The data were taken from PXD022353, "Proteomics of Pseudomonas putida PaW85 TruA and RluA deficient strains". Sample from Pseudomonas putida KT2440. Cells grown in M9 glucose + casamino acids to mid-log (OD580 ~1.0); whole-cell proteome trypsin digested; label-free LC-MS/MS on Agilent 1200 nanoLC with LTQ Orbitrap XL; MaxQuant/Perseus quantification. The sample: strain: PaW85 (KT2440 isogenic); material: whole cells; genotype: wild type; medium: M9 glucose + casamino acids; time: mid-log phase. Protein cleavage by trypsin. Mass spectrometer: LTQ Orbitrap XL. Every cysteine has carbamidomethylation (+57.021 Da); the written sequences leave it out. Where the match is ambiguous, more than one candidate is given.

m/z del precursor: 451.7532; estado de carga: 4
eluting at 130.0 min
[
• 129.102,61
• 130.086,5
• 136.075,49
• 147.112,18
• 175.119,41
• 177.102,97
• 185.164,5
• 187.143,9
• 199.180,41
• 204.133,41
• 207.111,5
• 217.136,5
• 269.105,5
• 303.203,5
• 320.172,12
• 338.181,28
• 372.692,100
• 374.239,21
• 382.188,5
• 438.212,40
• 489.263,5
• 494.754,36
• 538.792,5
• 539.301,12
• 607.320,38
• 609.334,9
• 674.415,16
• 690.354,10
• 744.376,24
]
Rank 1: YRIEQKIEQLEAVGK
Reliability: fairly confident
PTMs: none; Molecular formula: C80H134N22O25; Calculated monoisotopic mass: 1802.9890 Da; Bonds covered: 6 of 14; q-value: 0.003; Order not shown by the fragments: Y1-R2, I3-Q5, K6-E11
Ion assignments:
[
• 129.102,61 <y1-H2O>
• 130.086,5 <y1-NH3>
• 136.075,49 <Y immonium>
• 147.112,18 <y1>
• 175.119,41 <none>
• 177.102,97 <none>
• 185.164,5 <none>
• 187.143,9 <none>
• 199.180,41 <none>
• 204.133,41 <y2>
• 207.111,5 <none>
• 217.136,5 <none>
• 269.105,5 <none>
• 303.203,5 <y3>
• 320.172,12 <b2>
• 338.181,28 <none>
• 372.692,100 <none>
• 374.239,21 <y4>
• 382.188,5 <none>
• 438.212,40 <none>
• 489.263,5 <none>
• 494.754,36 <none>
• 538.792,5 <none>
• 539.301,12 <none>
• 607.320,38 <none>
• 609.334,9 <none>
• 674.415,16 <none>
• 690.354,10 <b5>
• 744.376,24 <none>
]